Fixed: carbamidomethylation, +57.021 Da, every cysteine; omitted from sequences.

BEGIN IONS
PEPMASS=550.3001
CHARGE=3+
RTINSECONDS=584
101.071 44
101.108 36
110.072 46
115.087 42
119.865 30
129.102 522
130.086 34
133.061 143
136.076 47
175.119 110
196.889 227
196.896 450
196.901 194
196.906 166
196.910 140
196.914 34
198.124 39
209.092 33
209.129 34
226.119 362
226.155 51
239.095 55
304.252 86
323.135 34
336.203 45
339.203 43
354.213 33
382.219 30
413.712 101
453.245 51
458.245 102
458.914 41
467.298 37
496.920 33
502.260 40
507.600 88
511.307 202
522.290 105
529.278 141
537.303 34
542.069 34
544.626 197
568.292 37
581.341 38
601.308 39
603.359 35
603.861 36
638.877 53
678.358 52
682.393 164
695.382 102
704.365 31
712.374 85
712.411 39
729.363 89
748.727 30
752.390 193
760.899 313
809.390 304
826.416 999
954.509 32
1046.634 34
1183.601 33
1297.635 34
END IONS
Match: KPQLNNKPQRPSQN
Certainty: high, 99%
Monoisotopic mass: 1647.8805 Da | Species: Homo sapiens
Fragment annotation: imm Q at 101.07 | a1 at 101.11 | y1 at 133.06 | int(PQ-CO) at 198.12 | b2-NH3 at 209.13 | int(PQ) at 226.12 | b2 at 226.16 | b3-H2O at 336.20 | int(PQL) at 339.20 | b3 at 354.21 | int(PQR) at 382.22 | y7^2 at 413.71 | int(PQLN) at 453.25 | b4 at 467.30 | y13^3 at 507.60 | p-NH3^3 at 544.63 | b5 at 581.34 | y5 at 601.31 | b6-NH3 at 678.36 | b6 at 695.38 | y12^2 at 712.37 | y6 at 729.36 | y13-NH3^2 at 752.39 | y13^2 at 760.90 | y7-NH3 at 809.39 | y7 at 826.42 | y8 at 954.51

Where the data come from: Sample origin: Homo sapiens. Recorded for this sample: strain: HEK293; material: cells; fraction: 09. The fragments were produced by HCD.